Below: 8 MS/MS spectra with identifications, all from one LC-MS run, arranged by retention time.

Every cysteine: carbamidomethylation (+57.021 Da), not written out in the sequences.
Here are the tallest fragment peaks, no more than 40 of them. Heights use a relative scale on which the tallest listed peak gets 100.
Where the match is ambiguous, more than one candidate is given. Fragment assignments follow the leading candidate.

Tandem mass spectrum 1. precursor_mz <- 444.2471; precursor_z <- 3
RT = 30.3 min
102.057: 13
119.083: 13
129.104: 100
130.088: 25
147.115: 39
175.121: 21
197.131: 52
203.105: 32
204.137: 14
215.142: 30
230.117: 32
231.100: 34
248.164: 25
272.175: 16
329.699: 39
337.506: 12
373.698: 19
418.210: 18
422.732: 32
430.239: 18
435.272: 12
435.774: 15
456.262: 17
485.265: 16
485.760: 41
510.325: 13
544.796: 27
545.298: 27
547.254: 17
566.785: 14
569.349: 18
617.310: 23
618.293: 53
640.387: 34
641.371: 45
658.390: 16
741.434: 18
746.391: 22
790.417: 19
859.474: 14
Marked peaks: 175.121: y(1) +R | 418.210: y(3) +NE | 547.254: y(4) +E | 618.293: y(5) +A | 746.391: y(6) +K | 373.698: y(6)++ | 859.474: y(7) +L | 430.239: y(7)++ | 544.796: y(9)++ +TQ | 485.265: y(8)-H2O++ | 485.760: y(8)-NH3++ | 102.057: a(1) | 215.142: a(2) | 545.298: y(9)++ isotope
Top candidate: ELTQLKAENER
Chance of being right: 0.90
Probable co-eluting peptide: RGIELATK (2+), giving 147.115: y(1) | 248.164: y(2) | 456.262: b(4) | 569.349: b(5) | 640.387: b(6) | 741.434: b(7)

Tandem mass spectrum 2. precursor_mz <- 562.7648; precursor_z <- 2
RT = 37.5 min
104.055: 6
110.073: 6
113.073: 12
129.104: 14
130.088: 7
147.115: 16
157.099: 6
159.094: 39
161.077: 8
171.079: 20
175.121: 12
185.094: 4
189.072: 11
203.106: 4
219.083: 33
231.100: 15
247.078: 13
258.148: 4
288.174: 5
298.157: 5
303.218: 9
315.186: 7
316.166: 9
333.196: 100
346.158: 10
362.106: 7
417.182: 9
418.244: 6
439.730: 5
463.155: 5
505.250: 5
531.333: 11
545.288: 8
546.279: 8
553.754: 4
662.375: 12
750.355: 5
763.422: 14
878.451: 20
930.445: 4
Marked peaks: 147.115: y(1) +K | 303.218: y(2) +R | 418.244: y(3) +D | 531.333: y(4) +L | 662.375: y(5) +M | 763.422: y(6) +T | 878.451: y(7) +D | 439.730: y(7)++ | 505.250: y(8)++ +M | 247.078: b(2) +DM | 362.106: b(3) +D | 463.155: b(4) +T | 129.104: y(1)-H2O | 130.088: y(1)-NH3 | 219.083: a(2) | 553.754: precursor-H2O++ | 104.055: immonium M
Top candidate: DMDTMLDRK
Chance of being right: 0.99

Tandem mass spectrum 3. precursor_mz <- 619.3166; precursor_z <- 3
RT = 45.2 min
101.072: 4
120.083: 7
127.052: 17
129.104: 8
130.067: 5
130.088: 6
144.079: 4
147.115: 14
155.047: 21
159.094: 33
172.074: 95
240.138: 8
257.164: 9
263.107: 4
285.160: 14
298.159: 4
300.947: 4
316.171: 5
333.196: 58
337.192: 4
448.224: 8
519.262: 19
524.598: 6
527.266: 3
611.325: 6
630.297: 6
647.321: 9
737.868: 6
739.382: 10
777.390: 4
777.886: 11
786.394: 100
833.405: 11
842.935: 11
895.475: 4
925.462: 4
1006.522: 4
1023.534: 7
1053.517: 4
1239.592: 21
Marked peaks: 147.115: y(1) +K | 333.196: y(2) +W | 448.224: y(3) +D | 519.262: y(4) +A | 647.321: y(5) +Q | 833.405: y(6) +W | 737.868: y(11)++ | 786.394: y(12)++ +P | 524.598: y(12)+++ | 842.935: y(13)++ +L | 172.074: b(2) +GN | 285.160: b(3) +L | 895.475: b(8) | 1023.534: b(9) +Q | 129.104: y(1)-H2O | 130.088: y(1)-NH3 | 316.171: y(2)-NH3 | 630.297: y(5)-NH3 | 777.390: y(12)-H2O++ | 777.886: y(12)-NH3++ | 155.047: b(2)-NH3 | 144.079: a(2) | 257.164: a(3) | 611.325: PVREE internal | 739.382: PVREEQ internal | 101.072: immonium Q | 159.094: immonium W
Top candidate: GNLPVREEQWQADWK
Chance of being right: 0.99

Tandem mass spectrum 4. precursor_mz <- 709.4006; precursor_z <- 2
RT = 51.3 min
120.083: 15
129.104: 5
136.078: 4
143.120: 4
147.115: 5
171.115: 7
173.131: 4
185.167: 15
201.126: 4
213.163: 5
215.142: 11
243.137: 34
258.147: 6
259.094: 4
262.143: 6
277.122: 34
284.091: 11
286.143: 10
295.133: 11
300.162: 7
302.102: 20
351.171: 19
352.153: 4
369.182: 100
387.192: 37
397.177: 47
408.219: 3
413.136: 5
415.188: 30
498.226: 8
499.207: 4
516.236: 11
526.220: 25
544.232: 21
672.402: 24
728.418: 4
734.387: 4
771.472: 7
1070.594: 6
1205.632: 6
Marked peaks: 147.115: y(1) +K | 262.143: y(2) +D | 672.402: y(6) | 771.472: y(7) +V | 1070.594: y(10) +GNQ | 201.126: b(2) +LS | 129.104: y(1)-H2O | 173.131: a(2) | 120.083: immonium F
Top candidate: LSFGNQVPTLVDK
Chance of being right: 0.90

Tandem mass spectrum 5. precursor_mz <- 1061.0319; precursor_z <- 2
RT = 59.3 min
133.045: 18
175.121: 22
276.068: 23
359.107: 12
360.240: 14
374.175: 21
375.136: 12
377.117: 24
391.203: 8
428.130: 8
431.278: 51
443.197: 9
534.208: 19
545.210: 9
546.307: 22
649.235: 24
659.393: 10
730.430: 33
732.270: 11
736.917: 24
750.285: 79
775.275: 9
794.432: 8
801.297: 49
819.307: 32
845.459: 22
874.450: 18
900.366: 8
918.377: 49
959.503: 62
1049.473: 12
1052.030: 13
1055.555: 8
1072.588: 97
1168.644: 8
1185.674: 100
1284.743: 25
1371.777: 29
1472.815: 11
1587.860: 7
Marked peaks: 175.121: y(1) +R | 360.240: y(3) +GK | 431.278: y(4) +A | 546.307: y(5) +D | 659.393: y(6) +L | 730.430: y(7) +A | 845.459: y(8) +D | 959.503: y(9) +N | 1072.588: y(10) +L | 1185.674: y(11) +I | 1284.743: y(12) +V | 1371.777: y(13) +S | 1472.815: y(14) +T | 736.917: y(14)++ | 1587.860: y(15) +D | 794.432: y(15)++ | 874.450: y(16)++ +C | 374.175: b(3) +(-17.03)-QYV | 534.208: b(4) +C | 649.235: b(5) +D | 750.285: b(6) +T | 1049.473: b(9) +SVI | 1055.555: y(10)-NH3 | 1168.644: y(11)-NH3 | 732.270: b(6)-H2O | 819.307: b(7)-H2O | 918.377: b(8)-H2O | 1052.030: precursor-H2O++ | 276.068: CD internal | 359.107: CDT-H2O internal | 375.136: VCD internal | 377.117: CDT internal | 133.045: immonium C(cam)
Top candidate: (-17.03)-QYVCDTSVILNDALDAGKR
Chance of being right: 0.99

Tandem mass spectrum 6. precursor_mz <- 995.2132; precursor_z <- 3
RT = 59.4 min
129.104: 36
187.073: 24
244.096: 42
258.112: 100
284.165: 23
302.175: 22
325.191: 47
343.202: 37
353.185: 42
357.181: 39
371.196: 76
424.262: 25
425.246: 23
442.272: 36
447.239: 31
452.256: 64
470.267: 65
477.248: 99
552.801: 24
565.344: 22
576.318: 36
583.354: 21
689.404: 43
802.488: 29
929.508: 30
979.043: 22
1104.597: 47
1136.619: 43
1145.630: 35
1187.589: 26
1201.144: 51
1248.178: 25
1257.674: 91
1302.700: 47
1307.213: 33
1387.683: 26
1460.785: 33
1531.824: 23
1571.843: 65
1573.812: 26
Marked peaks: 447.239: y(3) +WNK | 1104.597: y(10) | 552.801: y(10)++ | 1302.700: y(12) +PT | 1571.843: y(15) +PAT | 929.508: y(18)++ +TGK | 979.043: y(19)++ +V | 1136.619: y(22)++ +TDV | 1201.144: y(23)++ +E | 1257.674: y(24)++ +L | 1307.213: y(25)++ +V | 187.073: b(2) +EG | 258.112: b(3) +A | 371.196: b(4) +L | 470.267: b(5) +V | 583.354: b(6) +L | 129.104: y(1)-H2O | 353.185: b(4)-H2O | 452.256: b(5)-H2O | 565.344: b(6)-H2O | 343.202: a(4) | 442.272: a(5) | 325.191: PAGV internal
Top candidate: EGALVLETDVVTGKPATPTPAGVFSVWNK
Chance of being right: 0.90
Probable co-eluting peptide: DAGLTASDIDEVILVGGSTR (2+), giving 244.096: b(3) | 357.181: b(4) | 477.248: y(5) | 576.318: y(6) | 689.404: y(7) | 802.488: y(8) | 1145.630: y(11) | 1460.785: y(14) | 1531.824: y(15)

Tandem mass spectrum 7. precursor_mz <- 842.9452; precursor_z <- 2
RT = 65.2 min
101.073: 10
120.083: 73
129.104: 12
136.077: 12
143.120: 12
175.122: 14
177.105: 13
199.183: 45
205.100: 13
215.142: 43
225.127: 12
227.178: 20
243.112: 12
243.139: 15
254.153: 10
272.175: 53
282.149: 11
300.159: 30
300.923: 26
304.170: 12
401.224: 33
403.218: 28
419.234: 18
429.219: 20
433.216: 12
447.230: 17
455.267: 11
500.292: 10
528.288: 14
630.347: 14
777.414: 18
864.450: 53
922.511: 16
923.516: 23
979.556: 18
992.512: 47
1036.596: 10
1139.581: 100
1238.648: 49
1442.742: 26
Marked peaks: 175.122: y(1) +R | 272.175: y(2) +P | 403.218: y(3) +M | 630.347: y(5) +NL | 777.414: y(6) +F | 864.450: y(7) +S | 992.512: y(8) +Q | 1139.581: y(9) +F | 1238.648: y(10) +V | 1442.742: y(12) +GF | 243.139: b(2) +EI | 300.159: b(3) +G | 447.230: b(4) +F | 225.127: b(2)-H2O | 282.149: b(3)-H2O | 429.219: b(4)-H2O | 528.288: b(5)-H2O | 215.142: a(2) | 419.234: a(4) | 177.105: GF-CO internal | 205.100: GF internal | 304.170: GFV internal | 101.073: immonium Q | 120.083: immonium F
Top candidate: EIGFVFQSFNLMPR
Chance of being right: 0.99

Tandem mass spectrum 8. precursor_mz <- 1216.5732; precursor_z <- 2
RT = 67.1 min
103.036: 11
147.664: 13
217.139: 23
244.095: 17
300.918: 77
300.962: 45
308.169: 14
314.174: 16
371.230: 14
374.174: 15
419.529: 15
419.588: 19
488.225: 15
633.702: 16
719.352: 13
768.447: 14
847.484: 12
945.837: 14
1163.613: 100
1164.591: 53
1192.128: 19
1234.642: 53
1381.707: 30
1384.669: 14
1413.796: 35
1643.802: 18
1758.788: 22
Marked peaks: 1163.613: y(10) | 1234.642: y(11) +A | 1381.707: y(12) +F | 1643.802: y(14) +DF | 1758.788: y(15) +D | 374.174: b(3) +MIE | 488.225: b(4) +N | 371.230: y(3)-H2O | 217.139: a(2) | 244.095: EN internal
Top candidate: MIENWDDFFAPYTQAVDELK
Chance of being right: 0.90

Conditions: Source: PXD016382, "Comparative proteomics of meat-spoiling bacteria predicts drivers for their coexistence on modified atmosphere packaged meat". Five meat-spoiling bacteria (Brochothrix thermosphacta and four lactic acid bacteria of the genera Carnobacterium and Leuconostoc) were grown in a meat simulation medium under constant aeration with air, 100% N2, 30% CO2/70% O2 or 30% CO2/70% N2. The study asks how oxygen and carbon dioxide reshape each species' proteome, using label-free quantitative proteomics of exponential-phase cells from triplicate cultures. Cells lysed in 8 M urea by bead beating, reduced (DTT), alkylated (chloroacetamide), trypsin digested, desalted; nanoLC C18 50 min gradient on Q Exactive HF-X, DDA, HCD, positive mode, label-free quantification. Conditions of this sample: material: bacterial cells; medium: meat simulation medium; time: exponential growth phase. The digest was prepared with trypsin. Fragmentation was carried out by HCD, with Q Exactive HF-X as the instrument.